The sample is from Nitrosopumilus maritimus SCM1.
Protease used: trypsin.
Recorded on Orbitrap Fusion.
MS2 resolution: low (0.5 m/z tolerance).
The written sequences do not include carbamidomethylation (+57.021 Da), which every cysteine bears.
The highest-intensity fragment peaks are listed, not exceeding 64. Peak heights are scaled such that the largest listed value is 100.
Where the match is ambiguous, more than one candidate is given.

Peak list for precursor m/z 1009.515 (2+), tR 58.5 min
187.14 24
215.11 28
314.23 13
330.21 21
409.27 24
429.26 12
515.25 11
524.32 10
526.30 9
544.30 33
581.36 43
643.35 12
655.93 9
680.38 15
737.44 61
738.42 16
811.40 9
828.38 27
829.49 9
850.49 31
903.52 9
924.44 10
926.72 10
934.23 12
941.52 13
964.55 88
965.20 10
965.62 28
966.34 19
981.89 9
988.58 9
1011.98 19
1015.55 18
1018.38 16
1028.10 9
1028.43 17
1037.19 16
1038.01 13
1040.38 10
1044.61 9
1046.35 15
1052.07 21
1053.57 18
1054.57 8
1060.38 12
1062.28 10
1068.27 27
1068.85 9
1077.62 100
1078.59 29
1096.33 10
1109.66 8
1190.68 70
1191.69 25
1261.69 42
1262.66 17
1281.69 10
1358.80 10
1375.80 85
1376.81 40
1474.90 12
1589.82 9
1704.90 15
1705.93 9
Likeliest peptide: DVVDDVNALLNLGVGDAYR (very strong)
PTMs: none | Calculated mass: 2017.0116 Da | Cleavages seen: 15 of 18 | Source protein: Zinc-ribbon domain-containing protein (Nmar_1188, A9A5S9) | Position in protein: 5-23 | Organism: Nitrosopumilus maritimus | Neutral mass: 2017.015 Da | Stretches of unproven order: D1-V2, A17-R19
Identified fragments:
* 187.14 = a2
* 215.11 = b2
* 314.23 = b3
* 409.27 = y3
* 429.26 = b4
* 524.32 = y4
* 526.30 = b5-H2O
* 544.30 = b5
* 581.36 = y5
* 643.35 = b6
* 680.38 = y6
* 737.44 = y7
* 738.42 = y7 isotope
* 811.40 = b8-NH3
* 828.38 = b8
* 829.49 = b8 isotope
* 850.49 = y8
* 924.44 = b9-NH3
* 941.52 = b9
* 964.55 = y9
* 1077.62 = y10
* 1078.59 = y10 isotope
* 1190.68 = y11
* 1191.69 = y11 isotope
* 1261.69 = y12
* 1262.66 = y12 isotope
* 1281.69 = b12
* 1358.80 = y13-NH3
* 1375.80 = y13
* 1376.81 = y13 isotope
* 1474.90 = y14
* 1589.82 = y15
* 1704.90 = y16
* 1705.93 = y16 isotope